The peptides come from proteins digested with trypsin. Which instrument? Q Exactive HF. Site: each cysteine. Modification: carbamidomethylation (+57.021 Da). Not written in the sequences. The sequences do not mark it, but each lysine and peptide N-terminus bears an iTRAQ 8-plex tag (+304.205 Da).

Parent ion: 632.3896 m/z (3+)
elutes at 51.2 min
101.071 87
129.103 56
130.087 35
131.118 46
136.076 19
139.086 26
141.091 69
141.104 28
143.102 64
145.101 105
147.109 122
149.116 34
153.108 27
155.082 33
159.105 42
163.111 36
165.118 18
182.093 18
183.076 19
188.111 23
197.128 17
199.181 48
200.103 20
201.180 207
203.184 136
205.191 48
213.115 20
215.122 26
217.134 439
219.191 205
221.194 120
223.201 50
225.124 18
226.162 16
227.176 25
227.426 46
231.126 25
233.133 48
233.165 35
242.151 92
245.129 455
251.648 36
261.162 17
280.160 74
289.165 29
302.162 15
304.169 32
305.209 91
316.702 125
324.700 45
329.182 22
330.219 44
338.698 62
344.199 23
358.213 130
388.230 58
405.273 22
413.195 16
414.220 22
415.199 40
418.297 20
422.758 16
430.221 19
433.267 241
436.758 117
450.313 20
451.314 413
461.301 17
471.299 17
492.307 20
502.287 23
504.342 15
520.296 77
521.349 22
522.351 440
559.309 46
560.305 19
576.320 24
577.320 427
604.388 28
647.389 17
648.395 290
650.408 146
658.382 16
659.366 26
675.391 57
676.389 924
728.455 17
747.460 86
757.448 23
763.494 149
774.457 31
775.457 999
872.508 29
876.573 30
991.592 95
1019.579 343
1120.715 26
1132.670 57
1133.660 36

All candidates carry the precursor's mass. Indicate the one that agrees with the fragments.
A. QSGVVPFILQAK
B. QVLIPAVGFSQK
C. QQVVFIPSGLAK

Option: A; peptide: QSGVVPFILQAK.

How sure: 0.99
Ions assigned: 775.457 b5, 676.389 b4, 245.129 int(PF), 522.351 y2, 217.134 int(PF-CO), 577.320 b3, 451.314 y1, 1019.579 b7, 648.395 a4, 433.267 b1, 763.494 y4, 650.408 y3, 358.213 int(PFI), 305.209 whole tag, 101.071 Q immonium, 747.460 a5, 520.296 b2, 1132.670 b8, 199.181 int(IL-CO), 559.309 b3-H2O, 876.573 y5, 872.508 b6, 659.366 b4-NH3, 227.176 int(IL), 757.448 b5-H2O, 502.287 b2-H2O, 405.273 a1, 200.103 int(QA), 492.307 a2, 197.128 int(VP), 658.382 b4-H2O, 226.162 y1^2+, 504.342 y2-H2O